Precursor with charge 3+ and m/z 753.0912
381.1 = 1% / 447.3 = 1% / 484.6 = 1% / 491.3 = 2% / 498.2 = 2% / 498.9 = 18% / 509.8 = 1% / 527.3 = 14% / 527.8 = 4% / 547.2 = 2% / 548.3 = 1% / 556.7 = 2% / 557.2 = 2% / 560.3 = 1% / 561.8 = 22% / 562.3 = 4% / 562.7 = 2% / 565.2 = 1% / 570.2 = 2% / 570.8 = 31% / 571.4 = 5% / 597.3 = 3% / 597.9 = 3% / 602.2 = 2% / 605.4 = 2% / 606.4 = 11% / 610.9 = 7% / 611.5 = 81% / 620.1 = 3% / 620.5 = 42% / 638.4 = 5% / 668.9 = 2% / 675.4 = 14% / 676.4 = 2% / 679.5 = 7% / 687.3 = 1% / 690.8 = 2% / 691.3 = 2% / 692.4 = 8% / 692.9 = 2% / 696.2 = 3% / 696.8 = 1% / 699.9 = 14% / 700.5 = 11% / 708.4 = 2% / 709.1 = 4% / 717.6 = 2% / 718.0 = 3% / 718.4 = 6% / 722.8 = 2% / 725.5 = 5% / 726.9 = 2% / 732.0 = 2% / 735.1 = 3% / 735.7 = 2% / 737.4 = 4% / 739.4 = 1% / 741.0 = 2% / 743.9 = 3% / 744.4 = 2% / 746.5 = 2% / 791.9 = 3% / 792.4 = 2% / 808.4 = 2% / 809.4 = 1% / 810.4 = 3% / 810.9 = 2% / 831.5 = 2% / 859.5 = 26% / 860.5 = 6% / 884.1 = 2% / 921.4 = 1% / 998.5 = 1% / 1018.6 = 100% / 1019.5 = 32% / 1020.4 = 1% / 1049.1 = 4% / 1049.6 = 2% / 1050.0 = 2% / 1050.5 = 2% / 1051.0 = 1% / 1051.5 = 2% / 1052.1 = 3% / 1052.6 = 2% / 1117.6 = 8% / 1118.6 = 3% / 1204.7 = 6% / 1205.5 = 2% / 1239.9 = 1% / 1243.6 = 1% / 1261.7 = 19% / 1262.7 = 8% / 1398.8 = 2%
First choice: [TMTpro]-AALDALHGSVPLAVFTGASR (confidence 0.99)
Modifications: a TMTpro tag on the N-terminus
Formula: C95[13C]7H166N26[15N]2O29
Calculated monoisotopic mass: 2256.2551 Da
Mass error: -1.5 ppm
Cleavages seen: 10 of 19
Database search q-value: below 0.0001
Protein: Phosphoglycolate phosphatase (KY5_0709, A0A291Q2L4)
Position in protein: 97-116
Precursor neutral mass: 2256.252 Da
Residues whose order the peaks leave open: A1-D4, P11-L12, F15-R20
Peak assignments:
mz,ion
1018.6,y10
611.5,b10-18^2+
620.5,b10^2+
1019.5,y10 isotope
570.8,b9^2+
859.5,b6
561.8,b9-18^2+
1261.7,y13
498.9,b7^2+ or y15-18^3+
527.3,b8^2+
675.4,b4
699.9,y14^2+
1117.6,y11
1262.7,y13 isotope
1204.7,y12
860.5,b6 isotope
718.4,a5
638.4,y6
725.5,b12^2+
737.4,y7
791.9,y16^2+
1118.6,y11 isotope
810.4,b14^2+
676.4,b4 isotope
1398.8,y14
746.5,b5
808.4,y8
1205.5,y12 isotope
809.4,y8 isotope

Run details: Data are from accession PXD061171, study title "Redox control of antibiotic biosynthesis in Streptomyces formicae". Species: Streptomyces formicae. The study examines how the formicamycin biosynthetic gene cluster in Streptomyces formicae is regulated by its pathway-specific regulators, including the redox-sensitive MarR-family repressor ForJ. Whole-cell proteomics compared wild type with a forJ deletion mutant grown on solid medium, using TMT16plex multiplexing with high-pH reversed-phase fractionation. Cleaved with trypsin. Fragmentation by CID; spectra measured on Orbitrap Eclipse. The fragment scans are low resolution (about ±0.5 m/z).